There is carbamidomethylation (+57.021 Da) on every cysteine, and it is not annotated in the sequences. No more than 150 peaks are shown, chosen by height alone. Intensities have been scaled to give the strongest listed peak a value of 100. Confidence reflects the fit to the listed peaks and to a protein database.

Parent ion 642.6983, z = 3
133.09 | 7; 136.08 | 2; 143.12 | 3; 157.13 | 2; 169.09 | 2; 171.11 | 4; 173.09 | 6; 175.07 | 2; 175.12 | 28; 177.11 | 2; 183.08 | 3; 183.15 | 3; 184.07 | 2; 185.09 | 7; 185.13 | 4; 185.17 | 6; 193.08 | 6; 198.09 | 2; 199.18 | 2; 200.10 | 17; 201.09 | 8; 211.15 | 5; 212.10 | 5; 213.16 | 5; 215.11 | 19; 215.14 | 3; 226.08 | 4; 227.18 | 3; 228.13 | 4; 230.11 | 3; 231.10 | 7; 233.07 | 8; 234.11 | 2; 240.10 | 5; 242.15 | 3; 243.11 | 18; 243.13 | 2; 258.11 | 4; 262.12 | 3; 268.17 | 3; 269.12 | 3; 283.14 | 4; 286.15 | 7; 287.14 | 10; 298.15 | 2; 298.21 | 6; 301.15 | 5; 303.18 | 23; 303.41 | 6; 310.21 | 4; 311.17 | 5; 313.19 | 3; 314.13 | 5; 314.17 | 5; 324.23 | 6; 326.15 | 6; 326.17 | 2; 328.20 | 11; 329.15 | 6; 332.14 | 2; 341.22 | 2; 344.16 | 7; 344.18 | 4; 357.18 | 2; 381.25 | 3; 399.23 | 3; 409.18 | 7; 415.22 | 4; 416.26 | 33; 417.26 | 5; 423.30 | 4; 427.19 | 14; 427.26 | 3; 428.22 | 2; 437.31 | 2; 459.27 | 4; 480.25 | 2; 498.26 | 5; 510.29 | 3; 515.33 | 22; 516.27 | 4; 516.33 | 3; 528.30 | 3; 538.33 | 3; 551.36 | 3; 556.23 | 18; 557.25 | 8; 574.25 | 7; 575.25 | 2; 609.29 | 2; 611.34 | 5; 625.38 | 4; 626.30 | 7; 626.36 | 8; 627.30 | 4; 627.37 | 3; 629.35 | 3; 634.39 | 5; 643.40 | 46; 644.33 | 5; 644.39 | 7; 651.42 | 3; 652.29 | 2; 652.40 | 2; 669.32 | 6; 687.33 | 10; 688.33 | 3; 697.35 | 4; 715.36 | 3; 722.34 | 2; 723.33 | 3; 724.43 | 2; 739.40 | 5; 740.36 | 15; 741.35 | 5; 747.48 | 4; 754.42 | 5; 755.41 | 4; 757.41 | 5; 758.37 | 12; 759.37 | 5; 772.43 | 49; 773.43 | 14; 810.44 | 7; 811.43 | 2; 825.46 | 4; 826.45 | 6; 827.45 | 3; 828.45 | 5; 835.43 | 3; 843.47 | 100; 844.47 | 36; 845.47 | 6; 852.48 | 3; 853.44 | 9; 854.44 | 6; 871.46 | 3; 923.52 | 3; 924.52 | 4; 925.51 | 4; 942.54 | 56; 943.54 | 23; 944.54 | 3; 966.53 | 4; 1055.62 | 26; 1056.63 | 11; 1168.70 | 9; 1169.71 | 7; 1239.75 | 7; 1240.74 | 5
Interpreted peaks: internal-VA-CO 143.12 | internal-LA-CO 157.13 | internal-VA 171.11 | internal-AE-CO 173.09 | y1 175.12 | internal-AE-H2O 183.08 | internal-LA 185.13 | internal-LV-CO 185.17 | internal-LL-CO 199.18 | internal-AE 201.09 | internal-QT-H2O 212.10 | internal-LV 213.16 | a2 215.11 | internal-EL-CO 215.14 | b2-NH3 226.08 | internal-LL 227.18 | internal-QV 228.13 | internal-QT 230.11 | internal-TE 231.10 | internal-EQ-H2O 240.10 | internal-LQ 242.15 | b2 243.11 | internal-EL 243.13 | internal-EQ 258.11 | y2-NH3 286.15 | internal-LAL 298.21 | y2 303.18 | internal-TTE-H2O 314.13 | internal-ELA 314.17 | b3-H2O 326.15 | internal-TEL-H2O 326.17 | internal-AEQ 329.15 | internal-TTE 332.14 | internal-QVL 341.22 | b3 344.16 | internal-TEL 344.18 | internal-EQV 357.18 | y3-NH3 399.23 | internal-TELA 415.22 | y3 416.26 | y3 isotope 417.26 | b4-H2O 427.19 | internal-ELAL 427.26 | y4 515.33 | y4 isotope 516.33 | b5-H2O 556.23 | b5 574.25 | b5 isotope 575.25 | y5-NH3 626.36 | y5-NH3 isotope 627.37 | b6-H2O 669.32 | b6 687.33 | b6 isotope 688.33 | b7-H2O 740.36 | b7-H2O isotope 741.35 | y6-H2O 754.42 | y6-NH3 755.41 | b7 758.37 | b7 isotope 759.37 | y6 772.43 | y6 isotope 773.43 | y7-H2O 825.46 | y7-NH3 826.45 | y7-NH3 isotope 827.45 | y7 843.47 | y7 isotope 844.47 | y7 2nd isotope 845.47 | b8-H2O 853.44 | b8-H2O isotope 854.44 | b8 871.46 | y8-H2O 924.52 | y8-NH3 925.51 | y8 942.54 | y8 isotope 943.54 | y8 2nd isotope 944.54 | b9-H2O 966.53 | y9 1055.62 | y9 isotope 1056.63 | y10 1168.70 | y10 isotope 1169.71 | y11 1239.75 | y11 isotope 1240.74
Plausible peptides: {"(+43.01)-AQTTELALLVAEQVLQR": "50%", "anything else": "50%"}

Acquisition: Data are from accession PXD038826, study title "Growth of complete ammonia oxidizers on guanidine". Species: Candidatus Nitrospira inopinata. The digesting enzyme was trypsin. Instrument = Q Exactive HF; fragmentation = HCD.